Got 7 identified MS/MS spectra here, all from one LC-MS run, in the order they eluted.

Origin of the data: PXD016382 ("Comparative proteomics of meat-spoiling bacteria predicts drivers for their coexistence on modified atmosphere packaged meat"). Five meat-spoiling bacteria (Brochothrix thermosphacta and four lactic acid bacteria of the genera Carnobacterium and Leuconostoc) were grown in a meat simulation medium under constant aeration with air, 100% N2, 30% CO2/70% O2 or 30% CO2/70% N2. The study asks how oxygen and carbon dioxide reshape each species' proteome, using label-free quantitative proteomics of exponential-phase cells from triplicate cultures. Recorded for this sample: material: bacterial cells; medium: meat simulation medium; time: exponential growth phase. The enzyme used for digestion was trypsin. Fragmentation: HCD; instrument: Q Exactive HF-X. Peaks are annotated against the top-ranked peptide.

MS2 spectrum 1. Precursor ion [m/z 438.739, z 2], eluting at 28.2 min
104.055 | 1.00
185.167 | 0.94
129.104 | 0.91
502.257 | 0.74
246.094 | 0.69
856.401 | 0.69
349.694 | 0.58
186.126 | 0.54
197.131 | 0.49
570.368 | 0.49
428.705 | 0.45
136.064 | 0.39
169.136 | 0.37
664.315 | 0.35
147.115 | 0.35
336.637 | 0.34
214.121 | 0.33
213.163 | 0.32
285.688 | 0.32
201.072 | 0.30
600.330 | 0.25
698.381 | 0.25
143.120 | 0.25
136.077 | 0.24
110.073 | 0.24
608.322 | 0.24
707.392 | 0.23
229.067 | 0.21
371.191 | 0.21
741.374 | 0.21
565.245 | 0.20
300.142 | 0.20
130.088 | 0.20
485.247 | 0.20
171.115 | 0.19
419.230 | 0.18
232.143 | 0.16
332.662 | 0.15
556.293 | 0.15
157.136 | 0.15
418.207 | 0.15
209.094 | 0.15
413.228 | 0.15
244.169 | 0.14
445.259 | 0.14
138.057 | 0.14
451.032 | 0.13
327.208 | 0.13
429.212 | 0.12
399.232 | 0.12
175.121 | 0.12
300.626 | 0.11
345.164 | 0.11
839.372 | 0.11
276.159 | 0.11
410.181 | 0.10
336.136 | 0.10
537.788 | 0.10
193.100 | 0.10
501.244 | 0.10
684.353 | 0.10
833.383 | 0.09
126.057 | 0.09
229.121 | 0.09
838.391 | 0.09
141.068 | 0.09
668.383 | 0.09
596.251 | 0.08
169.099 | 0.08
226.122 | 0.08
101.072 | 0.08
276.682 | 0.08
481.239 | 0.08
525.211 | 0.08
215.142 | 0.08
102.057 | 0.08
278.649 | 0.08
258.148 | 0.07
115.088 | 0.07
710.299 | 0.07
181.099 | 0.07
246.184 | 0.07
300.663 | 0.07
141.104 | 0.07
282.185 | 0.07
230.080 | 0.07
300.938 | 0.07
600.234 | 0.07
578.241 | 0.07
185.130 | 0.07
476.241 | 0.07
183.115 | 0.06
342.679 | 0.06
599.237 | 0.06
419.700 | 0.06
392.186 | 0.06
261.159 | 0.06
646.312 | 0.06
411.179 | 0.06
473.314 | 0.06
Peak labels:
* 175.121 = y1
* 232.143 = y2
* 418.207 = y4
* 565.245 = y5
* 664.315 = y6
* 332.662 = y6^2
* 213.163 = b2
* 501.244 = y5-CH4SO
* 300.663 = y6-CH4SO^2
* 684.353 = b7-H2O
* 185.167 = a2
* 104.055 = imm. M
Best candidate: VIVM[Oxidation]ADGR [98%]

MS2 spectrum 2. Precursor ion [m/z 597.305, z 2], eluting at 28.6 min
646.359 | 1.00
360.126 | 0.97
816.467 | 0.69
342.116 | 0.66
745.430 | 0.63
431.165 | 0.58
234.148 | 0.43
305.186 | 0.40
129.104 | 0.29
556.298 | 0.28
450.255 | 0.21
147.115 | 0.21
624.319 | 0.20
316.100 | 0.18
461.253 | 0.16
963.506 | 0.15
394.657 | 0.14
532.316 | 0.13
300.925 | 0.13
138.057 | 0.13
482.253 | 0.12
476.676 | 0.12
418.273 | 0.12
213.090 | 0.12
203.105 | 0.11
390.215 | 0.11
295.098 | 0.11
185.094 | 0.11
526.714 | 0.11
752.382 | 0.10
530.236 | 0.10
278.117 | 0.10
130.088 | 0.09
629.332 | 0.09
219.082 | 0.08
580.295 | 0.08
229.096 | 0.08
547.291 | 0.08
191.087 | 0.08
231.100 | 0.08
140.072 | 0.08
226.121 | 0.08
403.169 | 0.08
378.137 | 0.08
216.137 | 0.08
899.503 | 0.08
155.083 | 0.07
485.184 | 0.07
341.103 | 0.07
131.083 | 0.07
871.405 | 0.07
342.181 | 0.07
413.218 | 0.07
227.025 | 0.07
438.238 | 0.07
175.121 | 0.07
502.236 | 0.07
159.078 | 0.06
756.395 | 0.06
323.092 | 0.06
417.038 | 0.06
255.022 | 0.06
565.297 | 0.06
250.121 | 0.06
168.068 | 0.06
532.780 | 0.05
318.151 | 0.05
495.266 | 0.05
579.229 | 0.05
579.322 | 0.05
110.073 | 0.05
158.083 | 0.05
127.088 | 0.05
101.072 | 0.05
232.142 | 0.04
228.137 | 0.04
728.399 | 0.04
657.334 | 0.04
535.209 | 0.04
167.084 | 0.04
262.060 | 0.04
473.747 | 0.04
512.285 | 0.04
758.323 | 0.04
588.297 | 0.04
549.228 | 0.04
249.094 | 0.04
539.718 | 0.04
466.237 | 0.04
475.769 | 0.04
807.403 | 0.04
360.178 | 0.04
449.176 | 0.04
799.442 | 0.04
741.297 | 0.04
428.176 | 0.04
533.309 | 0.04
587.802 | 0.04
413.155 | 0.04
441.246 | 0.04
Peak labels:
* 147.115 = y1
* 234.148 = y2
* 305.186 = y3
* 418.273 = y4
* 532.316 = y5
* 646.359 = y6
* 745.430 = y7
* 816.467 = y8
* 963.506 = y9
* 482.253 = y9^2
* 532.780 = y10^2
* 231.100 = b2
* 378.137 = b3
* 449.176 = b4
* 129.104 = y1-H2O
* 130.088 = y1-NH3
* 216.137 = y2-H2O
* 629.332 = y6-NH3
* 728.399 = y7-NH3
* 799.442 = y8-NH3
* 899.503 = y9-CH4SO
* 450.255 = y9-CH4SO^2
* 473.747 = y9-NH3^2
* 213.090 = b2-H2O
* 360.126 = b3-H2O
* 431.165 = b4-H2O
* 530.236 = b5-H2O
* 758.323 = b7-H2O
* 871.405 = b8-H2O
* 203.105 = a2
* 588.297 = p-H2O^2
* 131.083 = internal-AS-CO
* 159.078 = internal-AS
* 191.087 = internal-M[Oxidation]A-CO
* 219.082 = internal-M[Oxidation]A
* 228.137 = internal-NL
* 229.096 = internal-NN
* 249.094 = internal-TM[Oxidation]
* 318.151 = internal-M[Oxidation]AV
* 342.181 = internal-NNL
* 413.218 = internal-NNLA
Best candidate: ETM[Oxidation]AVNNLASK [99%]

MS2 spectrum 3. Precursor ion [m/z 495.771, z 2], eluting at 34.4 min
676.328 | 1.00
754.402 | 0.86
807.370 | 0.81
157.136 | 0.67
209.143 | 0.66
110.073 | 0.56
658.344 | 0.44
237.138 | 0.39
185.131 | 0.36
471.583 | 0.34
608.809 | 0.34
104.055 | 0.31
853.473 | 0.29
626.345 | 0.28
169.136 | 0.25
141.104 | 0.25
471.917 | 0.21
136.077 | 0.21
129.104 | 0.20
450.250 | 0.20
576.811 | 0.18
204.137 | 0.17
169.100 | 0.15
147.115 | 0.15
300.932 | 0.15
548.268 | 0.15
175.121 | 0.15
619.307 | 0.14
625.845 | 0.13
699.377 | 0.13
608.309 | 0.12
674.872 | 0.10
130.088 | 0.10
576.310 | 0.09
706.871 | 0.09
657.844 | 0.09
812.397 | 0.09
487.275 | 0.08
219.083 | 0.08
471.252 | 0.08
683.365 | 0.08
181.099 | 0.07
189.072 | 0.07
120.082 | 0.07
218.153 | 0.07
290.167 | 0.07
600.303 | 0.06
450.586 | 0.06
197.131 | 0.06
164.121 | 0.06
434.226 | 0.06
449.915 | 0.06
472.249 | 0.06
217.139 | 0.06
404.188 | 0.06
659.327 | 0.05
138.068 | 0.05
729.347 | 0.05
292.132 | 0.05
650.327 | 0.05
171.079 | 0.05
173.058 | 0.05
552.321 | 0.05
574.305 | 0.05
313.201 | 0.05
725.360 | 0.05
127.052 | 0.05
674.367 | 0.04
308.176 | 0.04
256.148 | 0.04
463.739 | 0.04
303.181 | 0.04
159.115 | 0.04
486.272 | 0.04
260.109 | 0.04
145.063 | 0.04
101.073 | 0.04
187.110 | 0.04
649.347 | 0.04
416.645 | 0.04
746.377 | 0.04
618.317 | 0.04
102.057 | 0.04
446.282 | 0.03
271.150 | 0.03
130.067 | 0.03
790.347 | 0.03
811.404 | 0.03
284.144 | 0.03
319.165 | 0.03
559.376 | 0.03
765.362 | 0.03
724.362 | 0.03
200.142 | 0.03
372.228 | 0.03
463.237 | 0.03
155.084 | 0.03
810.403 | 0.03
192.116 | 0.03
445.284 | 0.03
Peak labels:
* 175.121 = y1
* 552.321 = y4
* 683.365 = y5
* 754.402 = y6
* 853.473 = y7
* 237.138 = b2
* 308.176 = b3
* 372.228 = y3-NH3
* 290.167 = b3-H2O
* 209.143 = a2
* 104.055 = imm. M
* 110.073 = imm. H
* 136.077 = imm. Y
Best candidate: HVAMYLTR [99%]

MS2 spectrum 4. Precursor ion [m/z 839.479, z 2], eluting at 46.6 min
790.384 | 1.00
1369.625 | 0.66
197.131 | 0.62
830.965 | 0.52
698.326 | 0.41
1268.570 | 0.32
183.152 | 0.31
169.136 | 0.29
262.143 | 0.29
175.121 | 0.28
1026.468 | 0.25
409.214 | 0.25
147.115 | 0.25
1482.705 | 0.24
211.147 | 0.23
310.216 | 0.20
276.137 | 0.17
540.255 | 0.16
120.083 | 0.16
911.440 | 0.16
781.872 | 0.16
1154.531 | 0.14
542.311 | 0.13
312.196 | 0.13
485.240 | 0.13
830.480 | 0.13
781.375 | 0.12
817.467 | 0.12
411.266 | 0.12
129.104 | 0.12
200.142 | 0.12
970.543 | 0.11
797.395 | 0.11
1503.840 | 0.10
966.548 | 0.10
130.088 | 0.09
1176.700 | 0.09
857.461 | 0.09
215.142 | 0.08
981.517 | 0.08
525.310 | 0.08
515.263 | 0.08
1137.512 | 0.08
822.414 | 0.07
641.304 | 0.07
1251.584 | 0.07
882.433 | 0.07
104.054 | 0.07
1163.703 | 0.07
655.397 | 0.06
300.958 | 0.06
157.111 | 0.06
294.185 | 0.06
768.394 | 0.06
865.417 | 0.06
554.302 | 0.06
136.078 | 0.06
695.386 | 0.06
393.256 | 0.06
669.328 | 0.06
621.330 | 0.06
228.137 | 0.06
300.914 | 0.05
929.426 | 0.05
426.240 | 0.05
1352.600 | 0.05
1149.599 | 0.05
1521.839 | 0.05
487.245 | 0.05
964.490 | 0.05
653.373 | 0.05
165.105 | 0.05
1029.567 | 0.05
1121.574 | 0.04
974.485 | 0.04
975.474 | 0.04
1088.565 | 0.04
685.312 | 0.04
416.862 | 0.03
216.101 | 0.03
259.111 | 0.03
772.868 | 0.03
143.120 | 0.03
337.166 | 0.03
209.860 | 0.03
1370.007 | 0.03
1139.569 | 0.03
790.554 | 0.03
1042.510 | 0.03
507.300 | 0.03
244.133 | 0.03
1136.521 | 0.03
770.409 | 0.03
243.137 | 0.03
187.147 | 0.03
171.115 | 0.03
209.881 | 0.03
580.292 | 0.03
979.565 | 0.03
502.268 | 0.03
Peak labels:
* 175.121 = y1
* 502.268 = y4
* 979.565 = y9
* 1163.703 = y11
* 1521.839 = y15
* 515.263 = b5
* 966.548 = b10
* 1176.700 = b12
* 1503.840 = b15
* 157.111 = y1-H2O
* 485.240 = y4-NH3
* 695.386 = y6-NH3
* 830.480 = p-H2O^2
* 830.965 = p-NH3^2
Best candidate: RTGAEIAGPIPLPTER [90%]
Likely also present: VPITNQDNVGTMFDK [z=2] - y1 147.115, b2 197.131, y2 262.143, b3 310.216, y3 409.214, b4 411.266, b5 525.310, y4 540.255, y5 641.304, b6 653.373, y6 698.326, b7 768.394, y7 797.395, y8 911.440, b9 981.517, y9 1026.468, y10 1154.531, y11 1268.570, y12 1369.625, y13 1482.705

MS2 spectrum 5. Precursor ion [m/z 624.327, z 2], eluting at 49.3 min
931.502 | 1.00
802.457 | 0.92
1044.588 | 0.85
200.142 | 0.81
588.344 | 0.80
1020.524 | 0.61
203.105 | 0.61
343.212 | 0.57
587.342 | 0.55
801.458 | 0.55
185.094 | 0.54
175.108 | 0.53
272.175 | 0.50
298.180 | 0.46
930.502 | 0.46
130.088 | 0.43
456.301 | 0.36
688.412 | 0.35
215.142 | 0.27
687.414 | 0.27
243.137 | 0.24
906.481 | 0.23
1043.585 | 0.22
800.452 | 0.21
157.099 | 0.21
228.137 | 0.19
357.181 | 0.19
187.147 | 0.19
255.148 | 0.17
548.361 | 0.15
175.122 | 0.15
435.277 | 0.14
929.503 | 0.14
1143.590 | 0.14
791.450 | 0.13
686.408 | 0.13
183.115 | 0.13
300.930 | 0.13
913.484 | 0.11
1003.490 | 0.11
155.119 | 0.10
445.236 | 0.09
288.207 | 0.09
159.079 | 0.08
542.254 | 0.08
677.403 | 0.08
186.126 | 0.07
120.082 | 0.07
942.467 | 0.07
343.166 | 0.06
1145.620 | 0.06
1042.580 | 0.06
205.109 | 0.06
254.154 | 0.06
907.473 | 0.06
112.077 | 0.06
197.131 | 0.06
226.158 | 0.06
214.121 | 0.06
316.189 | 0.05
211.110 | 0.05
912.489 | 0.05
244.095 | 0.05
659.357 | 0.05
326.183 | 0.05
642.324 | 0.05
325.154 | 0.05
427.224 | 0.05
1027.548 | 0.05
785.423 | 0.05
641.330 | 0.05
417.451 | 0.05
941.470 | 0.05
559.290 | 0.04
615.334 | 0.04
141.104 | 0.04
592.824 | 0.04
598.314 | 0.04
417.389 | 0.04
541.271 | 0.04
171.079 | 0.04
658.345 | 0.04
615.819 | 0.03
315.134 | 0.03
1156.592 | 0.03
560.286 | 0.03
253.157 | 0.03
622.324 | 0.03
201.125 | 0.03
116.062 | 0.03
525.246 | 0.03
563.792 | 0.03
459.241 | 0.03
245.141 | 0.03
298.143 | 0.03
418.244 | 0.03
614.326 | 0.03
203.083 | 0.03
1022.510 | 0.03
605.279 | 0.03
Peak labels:
* 175.122 = y1
* 288.207 = y2
* 435.277 = y3
* 548.361 = y4
* 677.403 = y5
* 791.450 = y6
* 906.481 = y7
* 1020.524 = y8
* 228.137 = b2
* 1003.490 = y8-NH3
* 211.110 = b2-NH3
* 325.154 = b3-NH3
* 200.142 = a2
* 615.819 = p-NH3^2
* 120.082 = imm. F
Best candidate: NLNDNELFIR [90%]
Likely also present: TTLENVMLAPR [z=2] - b2 203.105, y2 272.175, b3 316.189, y3 343.212, b4 445.236, y4 456.301, y5 587.342, b6 658.345, y6 686.408, y7 800.452, y8 929.503, y9 1042.580

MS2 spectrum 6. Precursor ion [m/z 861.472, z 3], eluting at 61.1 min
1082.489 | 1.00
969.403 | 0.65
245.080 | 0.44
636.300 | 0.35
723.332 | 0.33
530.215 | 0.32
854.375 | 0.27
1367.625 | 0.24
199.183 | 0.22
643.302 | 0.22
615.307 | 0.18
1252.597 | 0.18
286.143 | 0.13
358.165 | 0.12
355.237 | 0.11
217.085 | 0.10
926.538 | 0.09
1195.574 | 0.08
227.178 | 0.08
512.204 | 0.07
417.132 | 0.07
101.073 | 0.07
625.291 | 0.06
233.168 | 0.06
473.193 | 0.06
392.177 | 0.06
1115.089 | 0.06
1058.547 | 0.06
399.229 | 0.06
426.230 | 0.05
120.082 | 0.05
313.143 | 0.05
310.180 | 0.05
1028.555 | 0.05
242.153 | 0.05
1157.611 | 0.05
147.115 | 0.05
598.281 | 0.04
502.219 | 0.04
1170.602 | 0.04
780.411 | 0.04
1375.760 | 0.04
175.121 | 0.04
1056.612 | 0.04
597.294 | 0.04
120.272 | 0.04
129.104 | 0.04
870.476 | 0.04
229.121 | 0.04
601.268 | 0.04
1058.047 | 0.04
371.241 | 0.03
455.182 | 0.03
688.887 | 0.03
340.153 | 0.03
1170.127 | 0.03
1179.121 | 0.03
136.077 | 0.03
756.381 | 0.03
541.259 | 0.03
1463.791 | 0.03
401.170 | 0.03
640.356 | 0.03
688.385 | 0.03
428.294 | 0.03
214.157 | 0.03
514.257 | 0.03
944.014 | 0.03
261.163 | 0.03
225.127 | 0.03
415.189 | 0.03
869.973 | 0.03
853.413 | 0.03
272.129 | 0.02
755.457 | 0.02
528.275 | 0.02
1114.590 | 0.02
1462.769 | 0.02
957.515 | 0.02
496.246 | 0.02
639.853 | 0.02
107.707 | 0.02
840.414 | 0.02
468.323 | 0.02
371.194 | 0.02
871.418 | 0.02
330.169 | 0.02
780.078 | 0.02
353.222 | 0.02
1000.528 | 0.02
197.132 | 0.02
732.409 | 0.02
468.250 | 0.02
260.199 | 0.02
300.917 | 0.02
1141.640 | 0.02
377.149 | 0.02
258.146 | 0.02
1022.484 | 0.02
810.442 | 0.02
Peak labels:
* 147.115 = y1
* 260.199 = y2
* 810.442 = y7
* 957.515 = y8
* 1028.555 = y9
* 1141.640 = y10
* 639.853 = y11^2
* 1375.760 = y12
* 688.385 = y12^2
* 1462.769 = y13
* 869.973 = y15^2
* 1000.528 = y17^2
* 1058.047 = y18^2
* 1114.590 = y19^2
* 227.178 = b2
* 355.237 = b3
* 468.323 = b4
* 129.104 = y1-H2O
* 199.183 = a2
* 101.073 = imm. Q
* 120.082 = imm. F
* 136.077 = imm. Y
* 640.356 = y11^2+i
* 688.887 = y12^2+i
* 870.476 = y15^2+i
* 1058.547 = y18^2+i
* 1115.089 = y19^2+i
Best candidate: LIQLDNFYLSPHIAFYTNTAIK [90%]

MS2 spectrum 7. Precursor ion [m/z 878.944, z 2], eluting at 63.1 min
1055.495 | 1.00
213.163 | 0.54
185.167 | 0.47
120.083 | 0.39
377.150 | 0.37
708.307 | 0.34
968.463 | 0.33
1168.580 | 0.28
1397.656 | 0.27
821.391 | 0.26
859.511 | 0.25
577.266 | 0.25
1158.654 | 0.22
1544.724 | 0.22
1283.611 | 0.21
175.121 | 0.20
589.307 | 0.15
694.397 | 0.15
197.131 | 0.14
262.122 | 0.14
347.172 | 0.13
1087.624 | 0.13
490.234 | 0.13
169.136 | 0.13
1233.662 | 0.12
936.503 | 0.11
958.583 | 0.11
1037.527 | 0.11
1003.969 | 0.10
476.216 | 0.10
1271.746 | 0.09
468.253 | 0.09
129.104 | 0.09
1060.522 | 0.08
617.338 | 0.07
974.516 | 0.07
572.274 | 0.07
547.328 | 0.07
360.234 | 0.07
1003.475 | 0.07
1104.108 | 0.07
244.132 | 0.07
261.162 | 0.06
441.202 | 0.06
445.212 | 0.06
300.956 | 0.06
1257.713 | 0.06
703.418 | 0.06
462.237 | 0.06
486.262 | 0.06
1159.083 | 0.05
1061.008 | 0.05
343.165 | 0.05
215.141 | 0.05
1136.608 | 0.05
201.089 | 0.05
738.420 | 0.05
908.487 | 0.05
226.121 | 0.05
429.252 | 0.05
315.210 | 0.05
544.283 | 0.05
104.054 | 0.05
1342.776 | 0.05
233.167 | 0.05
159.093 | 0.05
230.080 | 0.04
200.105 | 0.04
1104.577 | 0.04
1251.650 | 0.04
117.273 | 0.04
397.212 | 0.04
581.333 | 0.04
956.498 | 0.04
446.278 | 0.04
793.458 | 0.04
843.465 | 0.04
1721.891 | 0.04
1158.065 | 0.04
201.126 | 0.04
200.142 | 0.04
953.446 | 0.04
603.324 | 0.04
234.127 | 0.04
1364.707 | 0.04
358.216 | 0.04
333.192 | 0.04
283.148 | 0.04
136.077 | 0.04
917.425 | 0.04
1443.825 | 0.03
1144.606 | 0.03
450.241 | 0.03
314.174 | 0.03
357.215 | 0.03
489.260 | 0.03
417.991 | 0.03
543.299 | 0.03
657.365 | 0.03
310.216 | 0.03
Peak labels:
* 175.121 = y1
* 347.172 = y3
* 476.216 = y4
* 577.266 = y5
* 708.307 = y6
* 821.391 = y7
* 968.463 = y8
* 1055.495 = y9
* 1168.580 = y10
* 1283.611 = y11
* 1397.656 = y12
* 1544.724 = y13
* 213.163 = b2
* 360.234 = b3
* 589.307 = b5
* 936.503 = b8
* 572.274 = b5-NH3
* 185.167 = a2
* 201.126 = internal-IS
* 230.080 = internal-ND
* 233.167 = internal-LF-CO
* 234.127 = internal-FN-CO
* 261.162 = internal-LF
* 262.122 = internal-FN
* 343.165 = internal-NDI
* 377.150 = internal-FND
* 490.234 = internal-LFND
* 104.054 = imm. M
* 120.083 = imm. F
Best candidate: VLFNDISFLMTEGDR [99%]
Likely also present: EALTALAEVGVTNLSLR [z=2] - b2 201.089, b3 314.174, b5 486.262, y6 703.418, y8 859.511, y9 958.583, y10 1087.624, y12 1271.746